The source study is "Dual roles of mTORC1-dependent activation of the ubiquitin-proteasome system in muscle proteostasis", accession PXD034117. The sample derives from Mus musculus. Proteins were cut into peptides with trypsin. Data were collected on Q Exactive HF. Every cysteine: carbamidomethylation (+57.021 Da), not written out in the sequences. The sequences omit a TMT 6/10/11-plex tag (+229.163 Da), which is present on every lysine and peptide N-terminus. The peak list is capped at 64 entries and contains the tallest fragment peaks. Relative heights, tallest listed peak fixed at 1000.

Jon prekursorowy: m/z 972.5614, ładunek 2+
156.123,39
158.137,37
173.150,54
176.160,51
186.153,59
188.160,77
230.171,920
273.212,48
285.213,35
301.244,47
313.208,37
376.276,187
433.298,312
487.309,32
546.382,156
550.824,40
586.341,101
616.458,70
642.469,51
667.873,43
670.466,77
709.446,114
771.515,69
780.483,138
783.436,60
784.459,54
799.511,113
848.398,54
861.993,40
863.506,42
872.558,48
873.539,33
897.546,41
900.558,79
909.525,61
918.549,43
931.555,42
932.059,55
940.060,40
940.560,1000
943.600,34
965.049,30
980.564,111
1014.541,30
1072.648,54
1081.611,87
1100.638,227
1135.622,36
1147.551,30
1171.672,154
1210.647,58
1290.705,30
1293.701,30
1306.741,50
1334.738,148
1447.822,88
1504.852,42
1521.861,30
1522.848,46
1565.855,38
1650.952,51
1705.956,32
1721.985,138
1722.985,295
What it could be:
- M(ox)KETAEAYLGK	99%
PTMs: oxidation on M1 | Monoisotopic mass: 1943.1006 Da | Precursor mass error: +3.9 ppm | Matched intensity: 64% | Bonds covered: 10 of 10 | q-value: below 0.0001 | Taxon: Mus musculus
Fragment assignments: 230.171 [cleaved tag] | 376.276 [y1] | 433.298 [y2] | 546.382 [y3] | 670.466 [b2-CH4SO] | 709.446 [y4] | 780.483 [y5] | 784.459 [y10++] | 799.511 [b3-CH4SO] | 863.506 [b3] | 900.558 [b4-CH4SO] | 909.525 [y6] | 940.560 [p-CH4SO++] | 980.564 [y7] | 1081.611 [y8] | 1100.638 [b6-CH4SO] | 1171.672 [b7-CH4SO] | 1210.647 [y9] | 1334.738 [b8-CH4SO] | 1447.822 [b9-CH4SO] | 1504.852 [b10-CH4SO]